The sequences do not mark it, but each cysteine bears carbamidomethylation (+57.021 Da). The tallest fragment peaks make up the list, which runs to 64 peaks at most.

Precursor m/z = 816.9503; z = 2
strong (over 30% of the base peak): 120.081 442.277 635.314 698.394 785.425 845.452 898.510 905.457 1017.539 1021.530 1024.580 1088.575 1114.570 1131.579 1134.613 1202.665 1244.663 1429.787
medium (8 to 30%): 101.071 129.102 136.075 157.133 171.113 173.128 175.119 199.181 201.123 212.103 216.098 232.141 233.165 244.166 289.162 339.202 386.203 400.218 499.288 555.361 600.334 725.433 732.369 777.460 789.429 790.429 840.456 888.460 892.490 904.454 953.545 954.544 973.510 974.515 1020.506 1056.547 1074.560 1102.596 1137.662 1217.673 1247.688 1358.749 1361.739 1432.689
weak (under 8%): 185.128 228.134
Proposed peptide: VATNIIEDYVILGGR [99%]
Theoretical neutral mass: 1631.8883 Da; Intensity explained: 19%; Cleavages seen: 10 of 14; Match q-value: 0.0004; Precursor neutral mass: 1631.886 Da; Order taken from the database: V1-A2, Y9-L12
Fragment ions:
175.119 → y1
232.141 → y2
289.162 → y3
777.460 → y7
892.490 → y8
1021.530 → y9
1134.613 → y10
1247.688 → y11
1361.739 → y12
171.113 → b2
386.203 → b4
499.288 → b5
244.166 → a3
136.075 → imm Y

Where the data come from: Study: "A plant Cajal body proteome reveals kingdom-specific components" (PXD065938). Derived from Nicotiana benthamiana. Sample conditions: material: leaf nuclear fractions and isolated Cajal bodies; extract: fluorescence-activated sorted nuclei and particles, crosslink reversed; method: label-free, Orbitrap Exploris 480, top20 HCD; pooled peak list. Enzyme used for proteolysis: trypsin. Fragments with a clear isotope pattern were recalculated as singly charged ions.